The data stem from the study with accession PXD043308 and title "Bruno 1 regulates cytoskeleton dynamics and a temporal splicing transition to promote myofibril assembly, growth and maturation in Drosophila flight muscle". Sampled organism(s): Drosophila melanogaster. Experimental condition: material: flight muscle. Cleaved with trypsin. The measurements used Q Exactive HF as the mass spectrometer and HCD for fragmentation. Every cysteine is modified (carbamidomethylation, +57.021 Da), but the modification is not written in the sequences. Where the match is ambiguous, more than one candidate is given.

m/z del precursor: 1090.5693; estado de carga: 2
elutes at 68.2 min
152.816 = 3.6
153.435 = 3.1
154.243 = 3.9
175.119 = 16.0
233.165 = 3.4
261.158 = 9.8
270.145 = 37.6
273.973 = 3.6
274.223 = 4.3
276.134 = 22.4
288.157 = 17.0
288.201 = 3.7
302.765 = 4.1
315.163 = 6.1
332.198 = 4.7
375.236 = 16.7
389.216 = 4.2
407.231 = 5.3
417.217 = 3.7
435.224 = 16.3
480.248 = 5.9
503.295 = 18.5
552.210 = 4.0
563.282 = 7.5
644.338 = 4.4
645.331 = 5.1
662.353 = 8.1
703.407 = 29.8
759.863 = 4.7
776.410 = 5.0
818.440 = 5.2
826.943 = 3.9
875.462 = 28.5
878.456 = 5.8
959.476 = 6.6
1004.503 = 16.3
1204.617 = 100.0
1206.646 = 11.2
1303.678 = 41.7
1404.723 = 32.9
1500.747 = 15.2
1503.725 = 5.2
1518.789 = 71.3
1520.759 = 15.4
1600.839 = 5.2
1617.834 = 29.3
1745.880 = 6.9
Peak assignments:
y1 +R	175.119
y2 +L	288.201
y3 +S	375.236
y4 +Q	503.295
y6 +TV	703.407
y7 +D	818.440
y8 +G	875.462
y9 +E	1004.503
y11 +IS	1204.617
y12 +V	1303.678
y13 +T	1404.723
y14 +N	1518.789
y15 +V	1617.834
y16 +Q	1745.880
b3 +SSL	288.157
b4 +F	435.224
b5 +Q	563.282
b6 +V	662.353
y14-H2O	1500.747
y15-NH3	1600.839
b3-H2O	270.145
b4-H2O	417.217
b6-H2O	644.338
b6-NH3	645.331
b9-NH3	959.476
a4	407.231
internal-LF-CO	233.165
internal-LF	261.158
internal-FQ	276.134
internal-LFQ	389.216
Shortlist:
- SSLFQVNTVISEGDTVQSLR	confident, 99%
Formula: C93H154N26O34 | Calculated monoisotopic mass: 2179.1121 Da | Precursor mass error: +5.5 ppm | Matched intensity: 86%